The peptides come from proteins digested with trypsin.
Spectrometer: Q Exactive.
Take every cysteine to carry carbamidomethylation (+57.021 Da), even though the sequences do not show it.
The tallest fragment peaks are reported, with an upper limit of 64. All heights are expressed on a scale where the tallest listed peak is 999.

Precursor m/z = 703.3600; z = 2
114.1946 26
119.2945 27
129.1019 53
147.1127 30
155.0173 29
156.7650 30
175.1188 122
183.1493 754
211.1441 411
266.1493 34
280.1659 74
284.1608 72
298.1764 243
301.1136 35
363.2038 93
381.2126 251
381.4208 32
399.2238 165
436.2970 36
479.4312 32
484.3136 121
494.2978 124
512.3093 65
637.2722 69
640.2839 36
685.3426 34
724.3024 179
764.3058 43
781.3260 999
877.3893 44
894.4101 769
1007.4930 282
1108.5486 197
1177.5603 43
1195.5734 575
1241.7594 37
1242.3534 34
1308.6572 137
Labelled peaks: 175.12 = y1 +R, 637.27 = y5, 724.30 = y6 +S, 781.33 = y7 +G, 894.41 = y8 +I, 1007.49 = y9 +L, 1108.55 = y10 +T, 1195.57 = y11 +S, 1308.66 = y12 +L, 211.14 = b2 +PL, 298.18 = b3 +S, 399.22 = b4 +T, 512.31 = b5 +L, 764.31 = y7-NH3, 877.39 = y8-NH3, 1177.56 = y11-H2O, 280.17 = b3-H2O, 381.21 = b4-H2O, 494.30 = b5-H2O, 183.15 = a2, 484.31 = a5
Hits:
#1 PLSTLIGSSQSCR	0.99
Modifications: only the fixed ones
Elemental formula: C57H100N18O21S
Theoretical neutral mass: 1404.7031 Da
Error: +1.7 ppm
Share of listed intensity explained: 89%
Bonds covered: 9 of 12
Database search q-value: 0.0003